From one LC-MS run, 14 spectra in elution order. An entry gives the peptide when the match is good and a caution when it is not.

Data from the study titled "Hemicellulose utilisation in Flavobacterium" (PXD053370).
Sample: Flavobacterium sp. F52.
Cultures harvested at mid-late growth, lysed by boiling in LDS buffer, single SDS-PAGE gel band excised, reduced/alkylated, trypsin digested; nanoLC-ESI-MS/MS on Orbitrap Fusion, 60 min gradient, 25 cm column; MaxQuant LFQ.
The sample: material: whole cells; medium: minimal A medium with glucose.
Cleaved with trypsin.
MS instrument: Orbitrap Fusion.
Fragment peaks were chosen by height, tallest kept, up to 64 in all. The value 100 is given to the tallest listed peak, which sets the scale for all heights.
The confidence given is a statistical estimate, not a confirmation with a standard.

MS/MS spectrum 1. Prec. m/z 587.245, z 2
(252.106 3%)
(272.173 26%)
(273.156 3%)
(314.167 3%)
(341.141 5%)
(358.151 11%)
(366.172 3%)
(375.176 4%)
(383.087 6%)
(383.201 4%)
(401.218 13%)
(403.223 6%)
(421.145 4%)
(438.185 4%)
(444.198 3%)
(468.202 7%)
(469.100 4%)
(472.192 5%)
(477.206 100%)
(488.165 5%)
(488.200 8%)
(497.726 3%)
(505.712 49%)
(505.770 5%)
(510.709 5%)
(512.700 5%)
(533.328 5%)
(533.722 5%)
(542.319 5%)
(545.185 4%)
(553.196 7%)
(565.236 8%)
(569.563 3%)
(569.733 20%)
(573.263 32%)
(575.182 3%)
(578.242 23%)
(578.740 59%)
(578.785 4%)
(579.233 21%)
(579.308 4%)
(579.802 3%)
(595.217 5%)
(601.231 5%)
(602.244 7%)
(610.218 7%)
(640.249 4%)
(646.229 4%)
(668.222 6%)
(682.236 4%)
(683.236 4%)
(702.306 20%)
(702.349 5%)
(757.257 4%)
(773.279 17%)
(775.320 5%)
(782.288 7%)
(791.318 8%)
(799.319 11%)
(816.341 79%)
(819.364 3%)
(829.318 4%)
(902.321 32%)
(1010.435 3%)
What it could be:
1) YGHNEGDEPR | strong, 90%
Observed mass: 1172.475 Da; Order taken from the database: G6-D7, P9-R10
Peak labels: 252.106 is internal-HN, 272.173 is y(2), 358.151 is b(3), 383.201 is y(3)-H2O, 401.218 is y(3), 444.198 is a(4), 468.202 is y(8)-H2O++, 472.192 is b(4), 477.206 is y(8)++, 505.712 is y(9)++, 573.263 is y(5), 578.242 is p-H2O++, 578.740 is p-NH3++, 601.231 is b(5), 640.249 is b(6)-H2O, 702.306 is y(6), 773.279 is b(7), 799.319 is y(7)-NH3, 816.341 is y(7), 902.321 is b(8), 1010.435 is y(9)

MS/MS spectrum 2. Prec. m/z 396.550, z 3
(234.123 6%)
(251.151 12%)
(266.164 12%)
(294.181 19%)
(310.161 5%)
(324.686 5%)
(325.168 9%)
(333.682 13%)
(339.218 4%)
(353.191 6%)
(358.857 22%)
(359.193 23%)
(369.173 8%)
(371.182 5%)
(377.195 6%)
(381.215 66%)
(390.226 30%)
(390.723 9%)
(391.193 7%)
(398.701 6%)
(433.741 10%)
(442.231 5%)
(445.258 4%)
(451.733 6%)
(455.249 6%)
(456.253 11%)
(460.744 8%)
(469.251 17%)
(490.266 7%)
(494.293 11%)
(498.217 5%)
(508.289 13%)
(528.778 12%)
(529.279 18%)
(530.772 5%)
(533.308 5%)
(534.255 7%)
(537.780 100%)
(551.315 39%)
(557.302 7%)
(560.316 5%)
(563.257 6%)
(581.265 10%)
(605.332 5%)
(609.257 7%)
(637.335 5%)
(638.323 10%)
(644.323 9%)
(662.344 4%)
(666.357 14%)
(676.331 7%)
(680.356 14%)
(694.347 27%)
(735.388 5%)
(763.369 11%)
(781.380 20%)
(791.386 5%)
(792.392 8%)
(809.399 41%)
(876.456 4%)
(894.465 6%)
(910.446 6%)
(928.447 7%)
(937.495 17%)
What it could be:
1) LHKEEGLSFK | very strong, 99%
Observed mass: 1186.628 Da; Order taken from the database: F9-K10
Peak labels: 251.151 is b(2), 294.181 is y(2), 310.161 is b(5)-H2O++, 358.857 is y(9)+++, 359.193 is y(9)+++ isotope, 381.215 is y(3), 460.744 is y(8)-NH3++, 469.251 is y(8)++, 494.293 is y(4), 508.289 is b(4), 528.778 is y(9)-H2O++, 533.308 is y(5)-H2O, 537.780 is y(9)++, 551.315 is y(5), 637.335 is b(5), 662.344 is y(6)-H2O, 666.357 is a(6), 676.331 is b(6)-H2O, 680.356 is y(6), 694.347 is b(6), 791.386 is y(7)-H2O, 809.399 is y(7), 876.456 is b(8)-H2O, 894.465 is b(8), 937.495 is y(8)

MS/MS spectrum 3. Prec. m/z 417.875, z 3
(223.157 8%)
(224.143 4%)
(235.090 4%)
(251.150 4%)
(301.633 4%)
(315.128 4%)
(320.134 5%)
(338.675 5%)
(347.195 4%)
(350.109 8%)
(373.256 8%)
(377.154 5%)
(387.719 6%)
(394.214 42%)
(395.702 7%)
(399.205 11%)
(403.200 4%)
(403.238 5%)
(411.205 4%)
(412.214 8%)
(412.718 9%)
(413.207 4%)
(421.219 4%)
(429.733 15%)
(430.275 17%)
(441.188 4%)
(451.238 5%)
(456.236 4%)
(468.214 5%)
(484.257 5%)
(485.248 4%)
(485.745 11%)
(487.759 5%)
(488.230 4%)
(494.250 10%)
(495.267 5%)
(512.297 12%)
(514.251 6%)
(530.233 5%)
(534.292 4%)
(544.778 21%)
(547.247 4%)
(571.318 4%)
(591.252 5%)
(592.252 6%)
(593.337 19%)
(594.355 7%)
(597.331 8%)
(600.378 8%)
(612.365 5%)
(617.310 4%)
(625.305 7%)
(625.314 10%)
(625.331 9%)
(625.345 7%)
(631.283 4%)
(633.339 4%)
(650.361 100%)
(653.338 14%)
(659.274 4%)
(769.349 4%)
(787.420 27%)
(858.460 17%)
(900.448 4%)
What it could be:
1) YTEAHGYGVVR | very strong, 99%
Observed mass: 1250.603 Da; Order taken from the database: V9-R11
Peak labels: 301.633 is b(5)++, 373.256 is y(3), 394.214 is y(7)++, 421.219 is y(8)-NH3++, 429.733 is y(8)++, 430.275 is y(4), 485.248 is y(9)-H2O++, 485.745 is y(9)-NH3++, 494.250 is y(9)++, 544.778 is y(10)++, 593.337 is y(5), 631.283 is a(6), 633.339 is y(6)-NH3, 650.361 is y(6), 659.274 is b(6), 787.420 is y(7), 858.460 is y(8)

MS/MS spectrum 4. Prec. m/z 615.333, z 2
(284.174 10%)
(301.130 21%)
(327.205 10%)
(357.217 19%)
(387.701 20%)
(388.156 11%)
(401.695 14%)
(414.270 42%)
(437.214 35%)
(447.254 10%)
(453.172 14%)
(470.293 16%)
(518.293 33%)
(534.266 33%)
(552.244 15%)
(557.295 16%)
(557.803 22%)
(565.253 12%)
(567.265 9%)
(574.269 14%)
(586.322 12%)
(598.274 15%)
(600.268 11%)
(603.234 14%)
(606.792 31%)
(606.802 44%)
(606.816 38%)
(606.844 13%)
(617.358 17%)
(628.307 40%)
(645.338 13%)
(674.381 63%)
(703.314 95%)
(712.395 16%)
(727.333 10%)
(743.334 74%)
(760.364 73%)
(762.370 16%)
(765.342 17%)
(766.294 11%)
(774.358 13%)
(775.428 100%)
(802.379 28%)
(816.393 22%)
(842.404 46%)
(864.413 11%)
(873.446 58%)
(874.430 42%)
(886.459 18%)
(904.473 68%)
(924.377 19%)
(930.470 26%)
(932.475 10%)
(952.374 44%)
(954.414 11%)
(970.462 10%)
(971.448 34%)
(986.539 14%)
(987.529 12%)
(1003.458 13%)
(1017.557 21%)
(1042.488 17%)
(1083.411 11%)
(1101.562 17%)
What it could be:
1) KDIIDAC[Carbamidomethyl]PGIK | very strong, 99%
Observed mass: 1228.651 Da; Order taken from the database: A6-C7, P8-G9, I10-K11
Peak labels: 357.217 is b(3), 414.270 is y(4), 470.293 is b(4), 606.816 is p-NH3++, 628.307 is y(6)-NH3, 645.338 is y(6), 743.334 is y(7)-NH3, 760.364 is y(7), 816.393 is b(7), 873.446 is y(8), 970.462 is b(9), 986.539 is y(9), 1101.562 is y(10)
Looks chimeric with: DSERDYWMK, 2+, precursor 615.26. Ions: 603.234 is b(5), 766.294 is b(6), 952.374 is b(7), 1083.411 is b(8)

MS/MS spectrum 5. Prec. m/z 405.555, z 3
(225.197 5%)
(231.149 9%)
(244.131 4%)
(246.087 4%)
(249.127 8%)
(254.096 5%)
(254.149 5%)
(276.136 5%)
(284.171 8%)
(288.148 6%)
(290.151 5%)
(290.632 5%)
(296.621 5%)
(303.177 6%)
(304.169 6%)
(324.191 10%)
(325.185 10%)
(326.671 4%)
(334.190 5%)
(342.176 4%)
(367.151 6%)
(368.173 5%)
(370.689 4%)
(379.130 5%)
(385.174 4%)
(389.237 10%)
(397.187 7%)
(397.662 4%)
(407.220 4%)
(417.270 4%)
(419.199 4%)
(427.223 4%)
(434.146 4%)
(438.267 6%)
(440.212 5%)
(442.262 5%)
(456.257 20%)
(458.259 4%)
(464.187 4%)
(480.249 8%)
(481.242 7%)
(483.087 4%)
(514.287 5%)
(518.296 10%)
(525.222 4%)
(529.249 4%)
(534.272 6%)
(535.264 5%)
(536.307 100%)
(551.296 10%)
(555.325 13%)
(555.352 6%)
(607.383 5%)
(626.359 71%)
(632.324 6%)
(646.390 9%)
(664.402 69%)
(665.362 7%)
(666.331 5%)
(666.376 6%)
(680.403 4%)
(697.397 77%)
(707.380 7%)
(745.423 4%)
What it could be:
1) GEFAIAAVTAHK | strong, 90%
Observed mass: 1213.643 Da; Order taken from the database: G1-I5, T9-A10, H11-K12
Peak labels: 284.171 is y(2), 456.257 is y(4), 555.325 is y(5), 626.359 is y(6), 697.397 is y(7)

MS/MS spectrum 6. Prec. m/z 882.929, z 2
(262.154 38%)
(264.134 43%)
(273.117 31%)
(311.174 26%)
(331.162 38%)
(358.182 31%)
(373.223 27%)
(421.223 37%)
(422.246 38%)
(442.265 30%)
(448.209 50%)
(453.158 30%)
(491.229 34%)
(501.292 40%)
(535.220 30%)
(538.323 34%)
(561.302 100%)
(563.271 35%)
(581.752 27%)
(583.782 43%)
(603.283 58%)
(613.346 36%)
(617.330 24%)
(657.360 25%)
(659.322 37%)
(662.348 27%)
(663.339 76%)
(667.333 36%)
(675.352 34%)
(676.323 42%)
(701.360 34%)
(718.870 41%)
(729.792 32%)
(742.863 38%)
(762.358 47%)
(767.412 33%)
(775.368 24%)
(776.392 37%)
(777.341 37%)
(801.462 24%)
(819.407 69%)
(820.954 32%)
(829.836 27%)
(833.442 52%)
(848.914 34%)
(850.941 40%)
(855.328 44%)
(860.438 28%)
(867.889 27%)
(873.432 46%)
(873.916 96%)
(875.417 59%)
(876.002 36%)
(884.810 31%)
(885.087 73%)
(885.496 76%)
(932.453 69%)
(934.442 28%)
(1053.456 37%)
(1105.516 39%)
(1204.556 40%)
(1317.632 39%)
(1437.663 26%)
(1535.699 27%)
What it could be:
1) AGYGVITGGGPGIM[Oxidation]EAGNK | strong, 90%
Observed mass: 1763.843 Da; Order taken from the database: A1-V5, P11-K19
Peak labels: 264.134 is a(3), 273.117 is internal-TGGG, 561.302 is b(6), 659.322 is y(14)++, 662.348 is b(7), 701.360 is b(8)-H2O, 776.392 is b(9), 873.916 is p-H2O++, 932.453 is y(9), 1204.556 is y(13), 1317.632 is y(14)

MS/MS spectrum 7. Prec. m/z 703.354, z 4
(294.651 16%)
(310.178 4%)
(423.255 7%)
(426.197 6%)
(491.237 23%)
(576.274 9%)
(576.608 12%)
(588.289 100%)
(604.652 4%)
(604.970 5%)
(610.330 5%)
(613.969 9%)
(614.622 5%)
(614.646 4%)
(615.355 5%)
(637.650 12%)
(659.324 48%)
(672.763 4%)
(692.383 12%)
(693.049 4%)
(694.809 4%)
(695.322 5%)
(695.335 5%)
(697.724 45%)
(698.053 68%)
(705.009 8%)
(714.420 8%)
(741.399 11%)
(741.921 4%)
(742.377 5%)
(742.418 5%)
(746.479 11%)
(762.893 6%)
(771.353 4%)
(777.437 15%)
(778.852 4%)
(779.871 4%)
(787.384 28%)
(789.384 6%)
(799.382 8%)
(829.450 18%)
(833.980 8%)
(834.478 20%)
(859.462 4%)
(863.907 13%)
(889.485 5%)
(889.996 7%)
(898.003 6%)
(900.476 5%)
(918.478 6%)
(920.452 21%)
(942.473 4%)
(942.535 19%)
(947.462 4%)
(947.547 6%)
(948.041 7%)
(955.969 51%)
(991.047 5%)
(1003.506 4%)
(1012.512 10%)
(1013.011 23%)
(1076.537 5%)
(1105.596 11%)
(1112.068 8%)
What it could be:
1) GILSTHLHSEGQHAEELALQAPGMGAR | strong, 90%
Observed mass: 2809.387 Da; Order taken from the database: G1-H8, S9-E15, G23-R27
Peak labels: 294.651 is y(6)++, 491.237 is y(5), 576.274 is b(16)+++, 576.608 is b(16)+++ isotope, 588.289 is y(6), 613.969 is b(17)+++, 637.650 is b(18)+++, 659.324 is y(7), 787.384 is y(8), 799.382 is b(15)++, 859.462 is b(8), 863.907 is b(16)++, 900.476 is y(9), 920.452 is b(17)++, 947.462 is b(18)-NH3++, 955.969 is b(18)++, 1003.506 is b(19)-H2O++, 1012.512 is b(19)++, 1013.011 is b(19)++ isotope, 1076.537 is b(20)++, 1112.068 is b(21)++

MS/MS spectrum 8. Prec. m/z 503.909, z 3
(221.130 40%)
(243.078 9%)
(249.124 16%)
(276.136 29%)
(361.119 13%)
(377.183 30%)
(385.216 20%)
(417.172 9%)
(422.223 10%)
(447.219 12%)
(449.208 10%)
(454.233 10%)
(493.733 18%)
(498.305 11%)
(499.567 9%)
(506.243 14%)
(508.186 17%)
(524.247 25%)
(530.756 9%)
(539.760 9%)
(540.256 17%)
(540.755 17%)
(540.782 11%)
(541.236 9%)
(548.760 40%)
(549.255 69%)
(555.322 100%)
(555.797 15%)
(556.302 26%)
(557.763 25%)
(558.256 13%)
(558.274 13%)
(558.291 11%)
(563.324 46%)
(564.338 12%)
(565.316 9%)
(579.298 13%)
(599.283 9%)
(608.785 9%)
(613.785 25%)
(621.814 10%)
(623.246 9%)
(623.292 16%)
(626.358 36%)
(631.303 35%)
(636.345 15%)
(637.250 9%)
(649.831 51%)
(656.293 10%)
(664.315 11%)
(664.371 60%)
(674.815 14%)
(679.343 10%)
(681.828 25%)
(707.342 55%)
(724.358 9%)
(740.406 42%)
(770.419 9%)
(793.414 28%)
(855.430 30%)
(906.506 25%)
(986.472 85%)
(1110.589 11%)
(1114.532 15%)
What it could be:
1) FTFQMDNAGLTHK | very strong, 99%
Observed mass: 1508.705 Da; Order taken from the database: T11-K13
Peak labels: 221.130 is a(2), 249.124 is b(2), 276.136 is internal-FQ, 361.119 is internal-MDN, 377.183 is internal-TFQ, 385.216 is y(3), 493.733 is y(9)++, 498.305 is y(4), 506.243 is b(4)-H2O, 524.247 is b(4), 548.760 is y(10)-H2O++, 549.255 is y(10)-NH3++, 555.322 is y(5), 557.763 is y(10)++, 626.358 is y(6), 631.303 is y(11)++, 681.828 is y(12)++, 740.406 is y(7), 855.430 is y(8), 986.472 is y(9), 1114.532 is y(10)

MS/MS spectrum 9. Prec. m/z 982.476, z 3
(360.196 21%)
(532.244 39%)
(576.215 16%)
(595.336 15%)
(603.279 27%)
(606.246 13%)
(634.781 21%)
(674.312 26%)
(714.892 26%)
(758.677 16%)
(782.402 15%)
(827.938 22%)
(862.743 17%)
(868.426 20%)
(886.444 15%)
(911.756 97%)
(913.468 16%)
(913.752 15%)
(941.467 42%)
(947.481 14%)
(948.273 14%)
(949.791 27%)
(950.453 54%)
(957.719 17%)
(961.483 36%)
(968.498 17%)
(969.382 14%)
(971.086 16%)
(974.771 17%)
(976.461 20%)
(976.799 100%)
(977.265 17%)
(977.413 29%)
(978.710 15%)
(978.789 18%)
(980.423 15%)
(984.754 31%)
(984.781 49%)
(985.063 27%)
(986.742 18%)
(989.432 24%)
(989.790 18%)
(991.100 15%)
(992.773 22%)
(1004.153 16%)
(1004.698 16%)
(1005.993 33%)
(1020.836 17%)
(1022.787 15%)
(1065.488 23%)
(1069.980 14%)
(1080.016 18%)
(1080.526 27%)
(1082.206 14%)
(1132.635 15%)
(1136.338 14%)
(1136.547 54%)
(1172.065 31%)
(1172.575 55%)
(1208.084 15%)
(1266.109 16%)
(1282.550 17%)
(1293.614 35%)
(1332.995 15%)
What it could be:
1) VIMGDSANFEGGNPETGHPINTLGQVYK | weak, 60%
Observed mass: 2944.406 Da
Peak labels: 603.279 is b(6), 674.312 is b(7), 911.756 is y(26)+++, 941.467 is y(18)++, 976.461 is p-H2O+++, 976.799 is p-NH3+++, 1005.993 is y(19)++, 1132.635 is y(10), 1136.547 is y(21)++, 1172.065 is y(22)++, 1172.575 is y(22)++ isotope

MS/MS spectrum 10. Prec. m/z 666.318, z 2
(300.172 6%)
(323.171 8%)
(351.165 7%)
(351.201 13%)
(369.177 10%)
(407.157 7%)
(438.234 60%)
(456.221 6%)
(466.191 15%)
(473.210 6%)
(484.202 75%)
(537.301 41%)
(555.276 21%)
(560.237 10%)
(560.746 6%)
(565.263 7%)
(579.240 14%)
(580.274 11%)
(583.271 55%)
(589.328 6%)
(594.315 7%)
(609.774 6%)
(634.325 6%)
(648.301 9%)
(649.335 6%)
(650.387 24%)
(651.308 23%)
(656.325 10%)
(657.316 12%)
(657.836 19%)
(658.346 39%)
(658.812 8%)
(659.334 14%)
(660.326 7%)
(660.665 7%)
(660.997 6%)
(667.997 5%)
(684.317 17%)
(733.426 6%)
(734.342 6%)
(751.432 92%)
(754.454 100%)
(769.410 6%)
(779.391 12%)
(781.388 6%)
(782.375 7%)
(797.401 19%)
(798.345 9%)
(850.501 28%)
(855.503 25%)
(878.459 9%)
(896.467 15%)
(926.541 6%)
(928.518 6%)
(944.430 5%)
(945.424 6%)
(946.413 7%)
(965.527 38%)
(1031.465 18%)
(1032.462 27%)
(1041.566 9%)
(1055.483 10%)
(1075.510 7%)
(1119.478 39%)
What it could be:
1) LVSSFM[Oxidation]AFEER | strong, 90%
Observed mass: 1330.621 Da; Order taken from the database: F8-R11
Peak labels: 473.210 is y(7)++, 560.237 is y(9)++, 580.274 is y(4), 609.774 is y(10)++, 651.308 is y(5), 657.316 is p-H2O++, 734.342 is b(7)-H2O, 798.345 is y(6), 945.424 is y(7), 1032.462 is y(8), 1055.483 is y(9)-CH4SO, 1119.478 is y(9)

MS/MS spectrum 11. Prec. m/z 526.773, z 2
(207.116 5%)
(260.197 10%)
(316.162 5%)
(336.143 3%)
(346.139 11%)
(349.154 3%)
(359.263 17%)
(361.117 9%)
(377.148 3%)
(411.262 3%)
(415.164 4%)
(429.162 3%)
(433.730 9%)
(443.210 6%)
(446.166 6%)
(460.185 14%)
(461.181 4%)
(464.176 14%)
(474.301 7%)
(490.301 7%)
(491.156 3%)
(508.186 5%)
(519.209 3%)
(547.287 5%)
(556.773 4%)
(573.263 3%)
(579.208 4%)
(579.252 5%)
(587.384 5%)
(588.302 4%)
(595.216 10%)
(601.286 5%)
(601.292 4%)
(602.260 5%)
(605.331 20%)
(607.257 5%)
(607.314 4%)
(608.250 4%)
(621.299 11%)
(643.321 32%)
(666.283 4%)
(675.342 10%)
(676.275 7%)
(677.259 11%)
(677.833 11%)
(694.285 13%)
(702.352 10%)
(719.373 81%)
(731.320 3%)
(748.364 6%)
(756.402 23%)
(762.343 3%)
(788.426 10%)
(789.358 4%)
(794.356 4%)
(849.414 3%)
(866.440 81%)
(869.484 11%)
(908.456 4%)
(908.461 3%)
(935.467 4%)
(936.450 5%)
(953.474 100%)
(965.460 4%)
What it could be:
1) VSFNDMVIK | very strong, 99%
Observed mass: 1051.531 Da; Order taken from the database: I8-K9
Peak labels: 260.197 is y(2), 316.162 is b(3)-H2O, 359.263 is y(3), 361.117 is internal-NDM, 433.730 is y(7)++, 460.185 is internal-NDMV, 464.176 is internal-SFND, 490.301 is y(4), 508.186 is internal-FNDM, 588.302 is y(5)-NH3, 605.331 is y(5), 676.275 is b(6)-H2O, 677.259 is b(6)-NH3, 694.285 is b(6), 702.352 is y(6)-NH3, 719.373 is y(6), 849.414 is y(7)-NH3, 866.440 is y(7), 935.467 is y(8)-H2O, 936.450 is y(8)-NH3, 953.474 is y(8)
Looks chimeric with: SPIIGTFYR, 2+, precursor 527.29. Ions: 411.262 is b(4), 643.321 is y(5), 756.402 is y(6), 869.484 is y(7)

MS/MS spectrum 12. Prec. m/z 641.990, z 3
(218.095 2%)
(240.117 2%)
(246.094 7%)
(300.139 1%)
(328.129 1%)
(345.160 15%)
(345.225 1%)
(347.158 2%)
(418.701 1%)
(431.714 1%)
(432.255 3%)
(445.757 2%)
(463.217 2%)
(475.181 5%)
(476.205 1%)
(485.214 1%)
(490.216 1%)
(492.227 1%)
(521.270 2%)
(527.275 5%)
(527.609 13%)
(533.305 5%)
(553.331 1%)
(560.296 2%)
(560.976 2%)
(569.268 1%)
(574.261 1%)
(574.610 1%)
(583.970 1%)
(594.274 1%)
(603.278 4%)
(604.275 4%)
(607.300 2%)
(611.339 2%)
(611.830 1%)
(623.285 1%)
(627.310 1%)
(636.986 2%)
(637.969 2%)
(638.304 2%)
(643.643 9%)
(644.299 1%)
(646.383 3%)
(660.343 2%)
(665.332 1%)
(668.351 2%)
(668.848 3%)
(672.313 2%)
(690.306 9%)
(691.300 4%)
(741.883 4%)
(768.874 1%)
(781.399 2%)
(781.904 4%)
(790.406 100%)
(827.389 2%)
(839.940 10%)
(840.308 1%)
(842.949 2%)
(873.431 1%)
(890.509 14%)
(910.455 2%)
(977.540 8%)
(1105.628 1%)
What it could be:
1) NMVPFDDKSPFITSGIR | very strong, 99%
Observed mass: 1922.948 Da; Order taken from the database: N1-M2, P10-F11, G15-R17
Peak labels: 218.095 is a(2), 246.094 is b(2), 328.129 is b(3)-NH3, 345.160 is b(3), 345.225 is y(3), 432.255 is y(4), 445.757 is y(8)++, 475.181 is internal-PFDD, 527.275 is y(14)+++, 533.305 is y(5), 553.331 is y(10)++, 560.296 is y(15)+++, 603.278 is internal-PFDDK, 646.383 is y(6), 668.351 is y(12)++, 668.848 is y(12)++ isotope, 690.306 is internal-PFDDKS, 741.883 is y(13)++, 781.399 is y(14)-H2O++, 781.904 is y(14)-NH3++, 790.406 is y(14)++, 839.940 is y(15)++, 890.509 is y(8), 977.540 is y(9), 1105.628 is y(10)

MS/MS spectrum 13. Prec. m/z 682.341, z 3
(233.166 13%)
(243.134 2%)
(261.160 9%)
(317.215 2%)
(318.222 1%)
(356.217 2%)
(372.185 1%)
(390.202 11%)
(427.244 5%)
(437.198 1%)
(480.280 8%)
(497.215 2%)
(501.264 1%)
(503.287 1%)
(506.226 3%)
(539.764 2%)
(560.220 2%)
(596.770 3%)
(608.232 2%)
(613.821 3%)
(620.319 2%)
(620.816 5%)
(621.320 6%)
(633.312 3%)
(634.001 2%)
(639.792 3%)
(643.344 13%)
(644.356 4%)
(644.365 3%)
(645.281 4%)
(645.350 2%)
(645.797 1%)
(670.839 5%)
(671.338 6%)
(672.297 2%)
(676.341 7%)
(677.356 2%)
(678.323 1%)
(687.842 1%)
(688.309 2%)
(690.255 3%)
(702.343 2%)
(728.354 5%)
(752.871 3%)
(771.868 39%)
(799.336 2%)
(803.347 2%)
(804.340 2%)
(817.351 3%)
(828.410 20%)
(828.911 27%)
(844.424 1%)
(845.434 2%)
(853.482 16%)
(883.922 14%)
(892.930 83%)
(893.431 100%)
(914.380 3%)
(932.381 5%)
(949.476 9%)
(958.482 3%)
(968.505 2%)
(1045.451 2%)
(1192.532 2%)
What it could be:
1) FIEISDDKEDPIYYLGK | very strong, 99%
Observed mass: 2044.001 Da; Order taken from the database: D7-E9, P11-I12, L15-K17
Peak labels: 233.166 is a(2), 243.134 is internal-IE, 261.160 is b(2), 317.215 is y(3), 356.217 is internal-IEI, 390.202 is b(3), 427.244 is y(7)++, 480.280 is y(4), 503.287 is b(4), 596.770 is b(10)++, 643.344 is y(5), 670.839 is y(11)++, 671.338 is y(11)++ isotope, 676.341 is p-H2O+++, 728.354 is y(12)++, 771.868 is y(13)++, 828.410 is y(14)++, 828.911 is y(14)++ isotope, 853.482 is y(7), 883.922 is y(15)-H2O++, 892.930 is y(15)++, 893.431 is y(15)++ isotope, 949.476 is y(16)++, 968.505 is y(8), 1192.532 is b(10)

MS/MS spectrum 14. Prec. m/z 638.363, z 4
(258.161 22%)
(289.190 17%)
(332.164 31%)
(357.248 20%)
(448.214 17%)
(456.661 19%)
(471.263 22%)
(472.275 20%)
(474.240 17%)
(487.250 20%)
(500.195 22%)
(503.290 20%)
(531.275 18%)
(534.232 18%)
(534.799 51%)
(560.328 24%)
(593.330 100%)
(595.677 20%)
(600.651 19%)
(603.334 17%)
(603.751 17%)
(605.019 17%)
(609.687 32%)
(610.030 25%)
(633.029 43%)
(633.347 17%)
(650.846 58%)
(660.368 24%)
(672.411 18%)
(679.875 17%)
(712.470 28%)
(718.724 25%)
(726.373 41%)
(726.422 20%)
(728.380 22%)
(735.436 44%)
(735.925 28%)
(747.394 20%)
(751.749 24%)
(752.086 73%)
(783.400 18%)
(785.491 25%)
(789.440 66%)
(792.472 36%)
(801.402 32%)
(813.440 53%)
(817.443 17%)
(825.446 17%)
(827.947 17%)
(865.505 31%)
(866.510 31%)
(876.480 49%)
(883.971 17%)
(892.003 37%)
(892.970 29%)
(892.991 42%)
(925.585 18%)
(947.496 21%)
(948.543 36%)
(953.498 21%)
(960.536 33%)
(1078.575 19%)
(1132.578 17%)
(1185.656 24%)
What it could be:
1) LAIVEELKELINPQENIKDTLK | strong, 90%
Observed mass: 2549.423 Da; Order taken from the database: L1-A2, E9-N12, P13-Q14, E15-K22
Peak labels: 593.330 is y(10)++, 718.724 is y(18)+++, 751.749 is y(19)+++, 789.440 is y(20)+++, 827.947 is y(14)++, 892.003 is y(15)++, 948.543 is y(16)++, 960.536 is y(8), 1185.656 is y(10)